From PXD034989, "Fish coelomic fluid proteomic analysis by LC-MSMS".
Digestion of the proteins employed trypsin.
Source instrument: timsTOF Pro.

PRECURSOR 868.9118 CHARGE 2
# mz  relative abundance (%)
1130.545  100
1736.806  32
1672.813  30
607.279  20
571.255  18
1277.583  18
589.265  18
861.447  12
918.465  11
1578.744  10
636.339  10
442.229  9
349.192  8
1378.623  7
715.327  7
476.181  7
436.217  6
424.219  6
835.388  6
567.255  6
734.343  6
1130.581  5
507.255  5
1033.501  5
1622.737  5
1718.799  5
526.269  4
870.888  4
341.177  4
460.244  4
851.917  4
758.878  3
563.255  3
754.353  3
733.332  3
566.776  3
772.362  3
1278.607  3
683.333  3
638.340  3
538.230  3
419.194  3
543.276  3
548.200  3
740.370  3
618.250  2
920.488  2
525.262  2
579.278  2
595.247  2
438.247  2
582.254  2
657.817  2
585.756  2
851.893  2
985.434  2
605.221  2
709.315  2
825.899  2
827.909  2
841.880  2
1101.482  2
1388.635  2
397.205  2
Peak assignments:
- y3, 349.192
- y4, 436.217
- y6, 636.339
- y8, 861.447
- y9, 918.465
- y10, 1033.501
- y11, 1130.545
- y12, 1277.583
- y13, 1378.623
- y14²⁺, 733.332
- y15, 1578.744
- b5, 460.244
- b6, 607.279
- b11, 1101.482
- b14, 1388.635
- y4-NH3, 419.194
- b4-H2O, 341.177
- b5-H2O, 442.229
- b6-CH4SO, 543.276
- b6-H2O, 589.265
- a6, 579.278
- precursor, 1736.806
- internal-PDGPQS, 582.254
Interpretation: SALSTM(ox)PDGPQSLSAMK (99%)
PTMs: oxidation on M6
Elemental formula: C71H121N19O27S2
Monoisotopic mass: 1735.8121 Da
Mass error: -1.7 ppm
Share of listed intensity explained: 61%
Bonds covered: 11 of 16
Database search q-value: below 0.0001
Residues whose order the peaks leave open: S1-A2, P10-Q11, S12-L13, A15-K17